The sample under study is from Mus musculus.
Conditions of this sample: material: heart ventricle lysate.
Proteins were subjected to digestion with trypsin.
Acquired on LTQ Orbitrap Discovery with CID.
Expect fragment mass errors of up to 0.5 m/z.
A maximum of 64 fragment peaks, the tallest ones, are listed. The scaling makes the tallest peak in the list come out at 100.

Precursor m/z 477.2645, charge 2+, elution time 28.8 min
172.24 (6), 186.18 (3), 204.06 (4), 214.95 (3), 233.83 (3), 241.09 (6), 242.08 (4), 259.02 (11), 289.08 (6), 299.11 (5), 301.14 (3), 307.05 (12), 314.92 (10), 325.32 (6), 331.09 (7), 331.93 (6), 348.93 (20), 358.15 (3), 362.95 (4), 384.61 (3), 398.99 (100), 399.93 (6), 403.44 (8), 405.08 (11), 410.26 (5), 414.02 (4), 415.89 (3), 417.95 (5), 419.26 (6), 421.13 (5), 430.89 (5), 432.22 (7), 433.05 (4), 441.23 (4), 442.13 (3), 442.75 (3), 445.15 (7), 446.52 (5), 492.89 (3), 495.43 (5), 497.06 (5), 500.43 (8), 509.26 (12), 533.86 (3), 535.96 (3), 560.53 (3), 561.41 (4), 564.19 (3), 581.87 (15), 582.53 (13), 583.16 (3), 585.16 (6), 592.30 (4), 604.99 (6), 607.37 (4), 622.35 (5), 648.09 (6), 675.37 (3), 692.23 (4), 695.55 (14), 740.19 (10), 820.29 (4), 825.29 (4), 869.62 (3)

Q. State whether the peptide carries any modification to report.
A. The answer is yes: carbamidomethylation on the N-terminus.

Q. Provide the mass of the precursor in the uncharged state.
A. Take the m/z, subtract 1.00728, multiply what remains by 2, and you get 952.514 Da.

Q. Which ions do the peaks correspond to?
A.
y(2)	204.06
y(4)	445.15
y(5)	582.53
y(6)	695.55
y(7)^2	405.08
b(2)	259.02
b(4)	509.26
b(5)	622.35
b(2)-H2O	241.09

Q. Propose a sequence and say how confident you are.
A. (cam)-SNIHLQGK - fairly high

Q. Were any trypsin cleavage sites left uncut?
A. There are none.

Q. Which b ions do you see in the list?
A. b2, b4 and b5.

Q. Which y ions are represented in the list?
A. y2, y4, y5, y6 and y7.